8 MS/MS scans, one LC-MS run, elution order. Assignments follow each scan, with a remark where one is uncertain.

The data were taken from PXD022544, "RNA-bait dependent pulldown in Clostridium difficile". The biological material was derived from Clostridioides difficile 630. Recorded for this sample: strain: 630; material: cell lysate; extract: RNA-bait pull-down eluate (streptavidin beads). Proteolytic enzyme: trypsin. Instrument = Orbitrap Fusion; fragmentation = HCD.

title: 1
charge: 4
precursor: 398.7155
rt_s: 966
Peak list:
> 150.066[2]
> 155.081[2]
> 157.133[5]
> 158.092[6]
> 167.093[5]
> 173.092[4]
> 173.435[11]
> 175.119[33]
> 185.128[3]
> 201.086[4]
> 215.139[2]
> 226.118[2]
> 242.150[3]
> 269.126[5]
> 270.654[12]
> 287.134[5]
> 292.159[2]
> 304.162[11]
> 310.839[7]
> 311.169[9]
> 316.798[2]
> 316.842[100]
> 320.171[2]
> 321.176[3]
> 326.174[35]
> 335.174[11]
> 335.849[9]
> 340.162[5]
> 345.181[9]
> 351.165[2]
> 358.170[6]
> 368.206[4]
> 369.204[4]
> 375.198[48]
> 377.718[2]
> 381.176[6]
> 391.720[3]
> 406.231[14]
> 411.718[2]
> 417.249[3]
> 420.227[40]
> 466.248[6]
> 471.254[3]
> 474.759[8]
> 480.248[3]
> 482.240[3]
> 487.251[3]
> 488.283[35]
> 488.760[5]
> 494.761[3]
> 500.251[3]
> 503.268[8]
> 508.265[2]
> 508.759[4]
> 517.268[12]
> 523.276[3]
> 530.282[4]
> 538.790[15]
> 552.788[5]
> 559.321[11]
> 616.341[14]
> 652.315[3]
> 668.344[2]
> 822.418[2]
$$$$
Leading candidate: no reliable match
Observed mass: 1590.833 Da

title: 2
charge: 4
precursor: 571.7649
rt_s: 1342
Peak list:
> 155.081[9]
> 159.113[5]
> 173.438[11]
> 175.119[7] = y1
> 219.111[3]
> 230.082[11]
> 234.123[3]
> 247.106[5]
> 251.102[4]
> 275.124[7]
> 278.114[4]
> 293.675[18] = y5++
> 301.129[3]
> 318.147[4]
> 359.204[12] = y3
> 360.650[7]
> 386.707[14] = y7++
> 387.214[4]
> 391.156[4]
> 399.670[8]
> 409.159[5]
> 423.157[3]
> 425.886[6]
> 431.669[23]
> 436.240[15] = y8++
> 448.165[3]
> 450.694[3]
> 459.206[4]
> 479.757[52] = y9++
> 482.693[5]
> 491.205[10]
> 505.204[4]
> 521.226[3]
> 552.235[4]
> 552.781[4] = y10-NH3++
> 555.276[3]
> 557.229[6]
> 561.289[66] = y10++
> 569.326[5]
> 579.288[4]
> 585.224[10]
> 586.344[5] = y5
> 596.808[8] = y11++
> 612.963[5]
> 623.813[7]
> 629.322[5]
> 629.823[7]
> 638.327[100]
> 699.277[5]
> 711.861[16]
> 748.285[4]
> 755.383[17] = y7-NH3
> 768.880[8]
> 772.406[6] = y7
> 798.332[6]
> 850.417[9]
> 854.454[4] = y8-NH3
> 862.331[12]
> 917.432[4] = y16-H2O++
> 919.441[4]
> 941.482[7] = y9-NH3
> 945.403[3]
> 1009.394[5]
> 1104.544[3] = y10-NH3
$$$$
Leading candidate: YMHHYN[Deamidated]FPAYSVGEARPSR via the M+1 peak
Certainty: 0.85
Competing matches: none
Elemental formula: C103H143N29O29S
Theoretical neutral mass: 2282.0327 Da
Species: Clostridioides difficile
Observed mass: 2283.030 Da (M+1 peak)

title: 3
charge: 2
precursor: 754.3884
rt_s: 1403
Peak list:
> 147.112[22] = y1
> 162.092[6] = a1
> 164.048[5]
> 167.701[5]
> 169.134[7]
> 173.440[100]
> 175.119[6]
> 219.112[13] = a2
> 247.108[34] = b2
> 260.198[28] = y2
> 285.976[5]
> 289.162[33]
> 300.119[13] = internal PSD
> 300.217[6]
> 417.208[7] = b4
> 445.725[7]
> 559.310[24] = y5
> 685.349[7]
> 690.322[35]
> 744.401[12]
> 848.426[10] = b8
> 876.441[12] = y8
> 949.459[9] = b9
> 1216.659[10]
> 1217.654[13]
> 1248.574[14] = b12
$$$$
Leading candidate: [Delta:H(2)C(2)]-YGLGSKDTTPSDIK
Certainty: 0.80
Competing matches: none
Observed mass: 1506.762 Da

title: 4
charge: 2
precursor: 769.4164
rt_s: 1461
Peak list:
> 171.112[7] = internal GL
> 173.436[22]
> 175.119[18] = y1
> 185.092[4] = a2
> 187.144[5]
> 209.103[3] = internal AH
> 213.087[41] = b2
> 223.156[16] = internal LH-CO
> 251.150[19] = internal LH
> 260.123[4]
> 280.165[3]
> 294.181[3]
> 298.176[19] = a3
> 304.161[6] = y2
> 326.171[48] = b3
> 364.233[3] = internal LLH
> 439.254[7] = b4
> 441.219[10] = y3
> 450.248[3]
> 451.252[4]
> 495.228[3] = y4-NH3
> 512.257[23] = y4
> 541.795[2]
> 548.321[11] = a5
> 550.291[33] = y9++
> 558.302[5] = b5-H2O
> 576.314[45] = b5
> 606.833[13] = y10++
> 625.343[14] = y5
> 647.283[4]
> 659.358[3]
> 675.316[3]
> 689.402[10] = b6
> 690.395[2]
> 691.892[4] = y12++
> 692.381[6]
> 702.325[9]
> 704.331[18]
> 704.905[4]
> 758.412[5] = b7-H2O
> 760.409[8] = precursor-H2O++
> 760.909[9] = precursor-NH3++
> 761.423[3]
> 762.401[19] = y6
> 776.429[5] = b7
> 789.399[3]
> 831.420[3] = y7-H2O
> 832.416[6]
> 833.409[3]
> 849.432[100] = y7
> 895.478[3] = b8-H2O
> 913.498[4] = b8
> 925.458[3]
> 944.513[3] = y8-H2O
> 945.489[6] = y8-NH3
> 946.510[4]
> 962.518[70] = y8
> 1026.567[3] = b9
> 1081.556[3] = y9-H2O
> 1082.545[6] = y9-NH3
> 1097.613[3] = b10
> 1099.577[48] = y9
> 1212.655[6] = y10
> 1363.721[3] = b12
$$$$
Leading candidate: [Delta:H(2)C(2)]-EGLLHISHIAHER
Certainty: 0.90
Competing matches: none
Theoretical neutral mass: 1536.8161 Da
Species: Clostridioides difficile
Observed mass: 1536.818 Da

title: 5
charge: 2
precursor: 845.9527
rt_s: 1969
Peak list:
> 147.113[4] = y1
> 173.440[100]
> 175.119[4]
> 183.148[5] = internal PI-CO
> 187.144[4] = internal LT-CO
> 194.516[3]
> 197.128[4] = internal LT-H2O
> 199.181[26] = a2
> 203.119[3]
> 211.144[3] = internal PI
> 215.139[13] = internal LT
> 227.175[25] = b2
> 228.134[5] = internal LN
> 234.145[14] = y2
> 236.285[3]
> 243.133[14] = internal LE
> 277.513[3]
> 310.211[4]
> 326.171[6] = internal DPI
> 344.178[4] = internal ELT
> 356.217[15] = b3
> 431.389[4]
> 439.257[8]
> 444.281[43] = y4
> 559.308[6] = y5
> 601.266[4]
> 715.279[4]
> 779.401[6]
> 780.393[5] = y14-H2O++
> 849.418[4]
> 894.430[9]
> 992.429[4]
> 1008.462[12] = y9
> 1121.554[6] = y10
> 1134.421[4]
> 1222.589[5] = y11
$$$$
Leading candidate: ILELTLNN[Deamidated]GYDPISK
Certainty: 0.98
Competing matches: none
Elemental formula: C76H123N17O26
Theoretical neutral mass: 1689.8825 Da
Observed mass: 1689.891 Da

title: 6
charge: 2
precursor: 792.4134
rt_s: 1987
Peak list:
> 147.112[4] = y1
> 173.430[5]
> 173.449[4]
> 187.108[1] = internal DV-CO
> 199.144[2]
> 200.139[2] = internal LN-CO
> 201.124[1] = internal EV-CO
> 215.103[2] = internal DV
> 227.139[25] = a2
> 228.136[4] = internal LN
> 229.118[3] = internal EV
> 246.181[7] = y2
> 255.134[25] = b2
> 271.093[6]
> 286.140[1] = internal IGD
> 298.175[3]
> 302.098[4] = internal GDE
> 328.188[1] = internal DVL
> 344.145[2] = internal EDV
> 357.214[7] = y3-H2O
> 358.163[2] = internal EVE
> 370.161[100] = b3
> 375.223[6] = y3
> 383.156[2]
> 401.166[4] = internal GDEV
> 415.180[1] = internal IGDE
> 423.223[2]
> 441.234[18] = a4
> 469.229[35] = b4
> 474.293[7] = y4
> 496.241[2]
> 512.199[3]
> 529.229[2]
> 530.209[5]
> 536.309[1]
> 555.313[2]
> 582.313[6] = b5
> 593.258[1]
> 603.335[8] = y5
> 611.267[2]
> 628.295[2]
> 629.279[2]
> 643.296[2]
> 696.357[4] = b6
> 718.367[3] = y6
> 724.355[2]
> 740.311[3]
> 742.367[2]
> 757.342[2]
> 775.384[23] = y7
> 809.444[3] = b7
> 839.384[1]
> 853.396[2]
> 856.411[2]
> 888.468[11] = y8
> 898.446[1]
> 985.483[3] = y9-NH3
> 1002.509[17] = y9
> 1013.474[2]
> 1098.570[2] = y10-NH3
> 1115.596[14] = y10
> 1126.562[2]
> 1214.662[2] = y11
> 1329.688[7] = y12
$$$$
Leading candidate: [Delta:H(2)C(2)]-VEDVLNIGDEVEVK
Certainty: 0.90
Competing matches: none
Theoretical neutral mass: 1582.8090 Da
Species: Clostridioides difficile
Observed mass: 1582.812 Da

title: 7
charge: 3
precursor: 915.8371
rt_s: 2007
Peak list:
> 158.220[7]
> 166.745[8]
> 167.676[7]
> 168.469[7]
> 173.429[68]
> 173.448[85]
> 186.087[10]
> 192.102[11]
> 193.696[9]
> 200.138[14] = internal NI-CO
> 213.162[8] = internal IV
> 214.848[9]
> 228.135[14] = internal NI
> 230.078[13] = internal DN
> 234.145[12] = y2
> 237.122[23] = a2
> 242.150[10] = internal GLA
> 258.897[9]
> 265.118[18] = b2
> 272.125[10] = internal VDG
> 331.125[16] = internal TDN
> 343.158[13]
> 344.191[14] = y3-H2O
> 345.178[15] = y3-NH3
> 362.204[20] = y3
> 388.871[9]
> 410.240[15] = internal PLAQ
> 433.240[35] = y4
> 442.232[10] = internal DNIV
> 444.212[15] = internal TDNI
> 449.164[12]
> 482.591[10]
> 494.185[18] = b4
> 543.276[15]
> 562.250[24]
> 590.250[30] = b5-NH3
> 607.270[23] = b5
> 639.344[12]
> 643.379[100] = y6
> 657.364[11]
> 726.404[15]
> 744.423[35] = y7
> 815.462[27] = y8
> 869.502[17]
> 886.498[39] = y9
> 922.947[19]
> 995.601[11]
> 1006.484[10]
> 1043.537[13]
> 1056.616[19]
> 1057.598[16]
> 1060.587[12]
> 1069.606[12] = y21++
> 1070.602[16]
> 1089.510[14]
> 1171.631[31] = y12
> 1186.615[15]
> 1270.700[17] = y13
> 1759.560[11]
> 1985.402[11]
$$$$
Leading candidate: YTDNIVIVNSNKLVDGLAATPLAQSK via the M+1 peak
Certainty: 0.99
Competing matches: none
Elemental formula: C121H202N32O40
Theoretical neutral mass: 2743.4756 Da
Species: Clostridioides difficile
Observed mass: 2744.489 Da (M+1 peak)

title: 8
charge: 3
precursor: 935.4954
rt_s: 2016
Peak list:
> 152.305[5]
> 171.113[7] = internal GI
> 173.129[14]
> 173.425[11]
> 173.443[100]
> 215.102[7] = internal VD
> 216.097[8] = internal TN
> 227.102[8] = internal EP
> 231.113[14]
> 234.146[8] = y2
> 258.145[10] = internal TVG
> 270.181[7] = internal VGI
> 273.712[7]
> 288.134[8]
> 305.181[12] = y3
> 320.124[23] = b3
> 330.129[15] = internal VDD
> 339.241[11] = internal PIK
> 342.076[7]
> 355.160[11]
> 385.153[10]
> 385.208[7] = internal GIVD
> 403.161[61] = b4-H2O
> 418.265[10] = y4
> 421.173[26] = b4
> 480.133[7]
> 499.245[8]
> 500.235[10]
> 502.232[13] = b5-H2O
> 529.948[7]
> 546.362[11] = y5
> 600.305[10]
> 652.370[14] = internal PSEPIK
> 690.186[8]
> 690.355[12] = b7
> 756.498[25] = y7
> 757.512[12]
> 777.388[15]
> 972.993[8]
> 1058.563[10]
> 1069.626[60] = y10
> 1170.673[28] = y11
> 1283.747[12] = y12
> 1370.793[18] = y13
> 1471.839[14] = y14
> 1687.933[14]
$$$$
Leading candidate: N[Deamidated]GFTVGIVDDVTNTSLTPSEPIKIASK
Certainty: 0.98
Competing matches: none
Elemental formula: C123H202N30O44
Theoretical neutral mass: 2803.4491 Da
Species: Clostridioides difficile
Observed mass: 2803.464 Da